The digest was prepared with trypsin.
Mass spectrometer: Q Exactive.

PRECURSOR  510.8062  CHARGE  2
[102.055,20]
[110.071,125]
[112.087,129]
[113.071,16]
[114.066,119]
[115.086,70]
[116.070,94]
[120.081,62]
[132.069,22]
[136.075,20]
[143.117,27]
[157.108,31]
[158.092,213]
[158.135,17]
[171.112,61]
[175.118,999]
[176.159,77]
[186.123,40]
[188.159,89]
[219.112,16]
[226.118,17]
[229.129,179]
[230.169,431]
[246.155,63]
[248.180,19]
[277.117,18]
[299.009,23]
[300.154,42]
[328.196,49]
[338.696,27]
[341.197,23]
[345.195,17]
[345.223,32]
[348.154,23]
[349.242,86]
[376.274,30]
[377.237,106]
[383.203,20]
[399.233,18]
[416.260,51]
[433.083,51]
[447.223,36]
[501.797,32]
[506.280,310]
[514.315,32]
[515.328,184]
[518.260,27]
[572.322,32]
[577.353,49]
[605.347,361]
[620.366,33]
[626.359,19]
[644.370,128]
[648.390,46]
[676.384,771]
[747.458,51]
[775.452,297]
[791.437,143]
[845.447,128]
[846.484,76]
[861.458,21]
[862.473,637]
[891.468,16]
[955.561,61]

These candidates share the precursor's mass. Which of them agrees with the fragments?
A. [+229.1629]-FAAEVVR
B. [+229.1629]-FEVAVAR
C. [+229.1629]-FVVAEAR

B, which is [+229.1629]-FEVAVAR.

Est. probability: 99%
Labelled peaks: 175.118 [y1]; 676.384 [b4]; 230.169 [cleaved tag]; 605.347 [b3]; 506.280 [b2]; 775.452 [b5]; 158.092 [y1-NH3]; 515.328 [y5]; 229.129 [y2-NH3]; 112.087 [R-NH3 immonium]; 644.370 [y6]; 377.237 [b1]; 349.242 [a1]; 846.484 [b6]; 246.155 [y2]; 120.081 [F immonium]; 171.112 [internal-VA]; 416.260 [y4]; 747.458 [a5]; 577.353 [a3]; 328.196 [y3-NH3]; 648.390 [a4]; 300.154 [internal-EVA]; 501.797 [precursor-H2O++]; 345.223 [y3]; 157.108 [y1-H2O]; 143.117 [internal-VA-CO]; 102.055 [E immonium]; 626.359 [y6-H2O]; 399.233 [y4-NH3]